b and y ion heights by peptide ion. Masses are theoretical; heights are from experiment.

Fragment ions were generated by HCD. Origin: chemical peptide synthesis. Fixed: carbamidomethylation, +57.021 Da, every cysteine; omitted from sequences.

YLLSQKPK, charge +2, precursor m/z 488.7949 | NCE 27
147.113 1 y(1)
244.166 11 y(2)
277.155 79 b(2)
350.721 21 y(6)++
372.261 5 y(3)
390.239 6 b(3)
407.263 16 y(7)++
477.271 1 b(4)
500.319 6 y(4)
587.351 44 y(5)
700.435 100 y(6)
813.519 10 y(7)

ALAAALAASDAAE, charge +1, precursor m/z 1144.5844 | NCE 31
185.128 10 b(2)
256.166 28 b(3)
327.203 62 b(4)
398.240 100 b(5)
511.324 52 b(6)
582.361 41 b(7)
653.398 17 b(8)
855.457 8 b(10)
926.494 5 b(11)

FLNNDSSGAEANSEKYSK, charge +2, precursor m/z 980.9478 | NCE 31
147.113 23 y(1)
234.145 61 y(2)
261.160 73 b(2)
375.203 34 b(3)
397.208 88 y(3)
489.246 15 b(4)
525.303 53 y(4)
604.273 42 b(5)
654.346 19 y(5)
679.315 15 y(13)++
691.305 9 b(6)
736.829 8 y(14)++
741.378 37 y(6)
793.850 26 y(15)++
850.872 88 y(16)++
855.421 55 y(7)
907.414 33 y(17)++
926.458 66 y(8)
1035.438 7 b(10)
1055.500 57 y(9)
1106.475 10 b(11)
1126.537 26 y(10)
1183.559 92 y(11)
1270.591 73 y(12)
1357.623 100 y(13)
1436.592 7 b(14)
1472.650 39 y(14)
1586.693 36 y(15)
1700.736 24 y(16)
1727.751 8 b(16)

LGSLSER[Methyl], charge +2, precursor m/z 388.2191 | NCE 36
171.113 31 b(2)
189.135 55 y(1)
258.145 9 b(3)
318.177 7 y(2)
405.209 55 y(3)
518.293 19 y(4)
587.304 3 b(6)
605.325 39 y(5)
662.347 100 y(6)

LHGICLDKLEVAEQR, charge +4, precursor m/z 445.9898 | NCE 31
175.119 19 y(1)
251.150 50 b(2)
252.132 6 y(4)++
291.147 3 b(5)++
301.666 1 y(5)++
303.178 81 y(2)
308.172 22 b(3)
421.256 20 b(4)
432.220 100 y(3)
469.250 7 b(8)++
486.777 6 y(8)++
503.257 99 y(4)
525.792 15 b(9)++
536.280 2 b(14)+++
544.291 9 y(9)++
581.286 24 b(5)
590.313 44 b(10)++
600.833 7 y(10)++
602.326 15 y(5)
639.847 10 b(11)++
675.366 1 b(12)++
680.848 2 y(11)++
694.370 11 b(6)
731.368 13 y(6)
809.397 19 b(7)
844.452 10 y(7)
937.492 6 b(8)
1050.576 2 b(9)
1179.619 2 b(10)

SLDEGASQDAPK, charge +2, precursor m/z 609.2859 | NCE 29
147.113 7 y(1)
201.123 43 b(2)
244.166 36 y(2)
315.203 13 y(3)
316.150 24 b(3)
430.230 9 y(4)
445.193 4 b(4)
502.214 1 b(5)
509.228 5 y(10)++
558.288 7 y(5)
565.770 2 y(11)++
573.251 1 b(6)
645.320 29 y(6)
716.357 16 y(7)
773.379 71 y(8)
902.421 26 y(9)
974.406 1 b(10)
1017.448 100 y(10)

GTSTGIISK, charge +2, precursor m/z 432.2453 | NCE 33
147.113 54 y(1)
159.076 46 b(2)
234.145 100 y(2)
246.108 17 b(3)
347.229 70 y(3)
460.313 16 y(4)
517.334 80 y(5)
618.382 59 y(6)
705.414 96 y(7)

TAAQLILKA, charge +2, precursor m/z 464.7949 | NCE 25
173.092 100 b(2)
218.150 37 y(2)
244.129 18 b(3)
331.234 22 y(3)
343.234 4 y(6)++
372.188 11 b(4)
378.753 13 y(7)++
414.271 3 y(8)++
420.271 11 b(8)++
444.318 20 y(4)
485.272 14 b(5)
557.402 30 y(5)
598.356 17 b(6)
685.461 22 y(6)
711.440 10 b(7)
756.498 96 y(7)
827.535 12 y(8)

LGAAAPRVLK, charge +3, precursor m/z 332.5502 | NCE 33
147.113 20 y(1)
171.113 11 b(2)
260.197 4 y(2)
306.713 18 y(5)++
342.232 10 y(6)++
359.265 3 y(3)
377.750 7 y(7)++
413.269 3 y(8)++
441.780 2 y(9)++
515.366 4 y(4)
612.419 100 y(5)
683.456 43 y(6)
736.446 5 b(8)
754.493 56 y(7)